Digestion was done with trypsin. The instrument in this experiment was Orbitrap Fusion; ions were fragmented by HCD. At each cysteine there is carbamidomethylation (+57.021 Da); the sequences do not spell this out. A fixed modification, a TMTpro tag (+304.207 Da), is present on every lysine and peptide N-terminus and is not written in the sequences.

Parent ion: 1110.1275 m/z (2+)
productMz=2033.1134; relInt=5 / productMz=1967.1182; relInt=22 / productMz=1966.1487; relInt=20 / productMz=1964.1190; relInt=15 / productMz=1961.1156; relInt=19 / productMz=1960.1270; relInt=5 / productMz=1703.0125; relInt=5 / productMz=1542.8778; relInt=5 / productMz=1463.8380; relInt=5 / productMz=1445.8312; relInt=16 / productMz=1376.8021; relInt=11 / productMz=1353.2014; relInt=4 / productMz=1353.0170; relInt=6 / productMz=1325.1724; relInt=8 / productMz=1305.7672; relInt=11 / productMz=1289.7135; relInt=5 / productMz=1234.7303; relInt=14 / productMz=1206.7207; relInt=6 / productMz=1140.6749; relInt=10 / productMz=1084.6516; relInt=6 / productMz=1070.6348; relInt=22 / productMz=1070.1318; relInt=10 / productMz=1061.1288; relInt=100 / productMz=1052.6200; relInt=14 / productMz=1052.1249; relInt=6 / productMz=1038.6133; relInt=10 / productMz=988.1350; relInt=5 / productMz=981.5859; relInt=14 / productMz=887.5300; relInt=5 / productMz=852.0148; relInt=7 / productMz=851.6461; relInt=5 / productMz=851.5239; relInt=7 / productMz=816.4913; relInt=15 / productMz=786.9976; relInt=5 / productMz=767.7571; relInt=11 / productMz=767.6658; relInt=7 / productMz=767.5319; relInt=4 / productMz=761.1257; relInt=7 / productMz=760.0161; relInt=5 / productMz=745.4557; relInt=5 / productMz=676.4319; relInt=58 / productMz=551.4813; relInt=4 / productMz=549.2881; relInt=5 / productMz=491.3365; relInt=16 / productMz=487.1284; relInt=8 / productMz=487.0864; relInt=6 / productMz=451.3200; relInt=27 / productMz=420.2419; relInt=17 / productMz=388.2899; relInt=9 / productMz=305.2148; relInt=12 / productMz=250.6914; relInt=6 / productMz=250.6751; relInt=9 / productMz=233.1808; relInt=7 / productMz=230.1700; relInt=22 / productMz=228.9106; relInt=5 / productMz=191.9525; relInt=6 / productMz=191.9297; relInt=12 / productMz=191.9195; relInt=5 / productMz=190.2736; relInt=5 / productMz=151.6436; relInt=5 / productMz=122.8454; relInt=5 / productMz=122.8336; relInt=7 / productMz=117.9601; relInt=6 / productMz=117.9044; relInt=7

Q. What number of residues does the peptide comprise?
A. It contains 12 residues.

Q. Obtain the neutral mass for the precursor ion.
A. 2218.240 Da, obtained as 2 × (m/z − 1.00728).

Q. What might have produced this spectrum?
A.
  DEKGPVAAS(+79.97)PQK - 90%

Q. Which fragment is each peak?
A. 305.2148 = tag ion; 420.2419 = b1; 451.3200 = y1; 549.2881 = b2; 676.4319 = y3; 745.4557 = y4-H3PO4; 786.9976 = y10-H3PO4 2+; 816.4913 = y5-H3PO4; 887.5300 = y6-H3PO4; 981.5859 = b3; 1038.6133 = b4; 1061.1288 = precursor-H3PO4 2+; 1140.6749 = y9-H3PO4; 1234.7303 = b6; 1305.7672 = b7; 1376.8021 = b8; 1445.8312 = b9-H3PO4; 1542.8778 = b10-H3PO4

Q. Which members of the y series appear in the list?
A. y1 and y3.

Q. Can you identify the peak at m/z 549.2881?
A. mz=549.2881; ion=b2; description=the first 2 residues (DE), charge 1+

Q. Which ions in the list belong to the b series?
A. b1, b2, b3, b4, b6, b7 and b8.